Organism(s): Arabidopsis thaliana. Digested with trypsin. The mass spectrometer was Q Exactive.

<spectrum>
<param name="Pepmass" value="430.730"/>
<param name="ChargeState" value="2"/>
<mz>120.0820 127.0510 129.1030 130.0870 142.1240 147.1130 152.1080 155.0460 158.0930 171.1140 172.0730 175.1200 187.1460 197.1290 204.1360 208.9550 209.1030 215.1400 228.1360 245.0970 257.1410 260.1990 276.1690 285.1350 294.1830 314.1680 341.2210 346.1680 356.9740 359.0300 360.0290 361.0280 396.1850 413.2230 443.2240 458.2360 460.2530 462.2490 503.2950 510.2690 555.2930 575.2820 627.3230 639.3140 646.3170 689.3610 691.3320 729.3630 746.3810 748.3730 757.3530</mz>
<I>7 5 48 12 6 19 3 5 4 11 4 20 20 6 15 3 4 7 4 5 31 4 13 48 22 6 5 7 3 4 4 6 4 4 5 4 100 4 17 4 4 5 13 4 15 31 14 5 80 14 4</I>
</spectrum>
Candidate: LTADPSTR, 99%
Modified residues: none
Formula: C35H61N11O14
Theoretical neutral mass: 859.4399 Da
Explained intensity: 29%
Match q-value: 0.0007
Precursor neutral mass: 859.445 Da
Residues whose order the peaks leave open: L1-T2, P5-S6
Ions assigned: 158.0930 y1-NH3 | 175.1200 y1 | 187.1460 a2 | 197.1290 b2-H2O | 215.1400 b2 | 276.1690 y2 | 443.2240 y4-NH3 | 460.2530 y4 | 575.2820 y5 | 646.3170 y6 | 729.3630 y7-H2O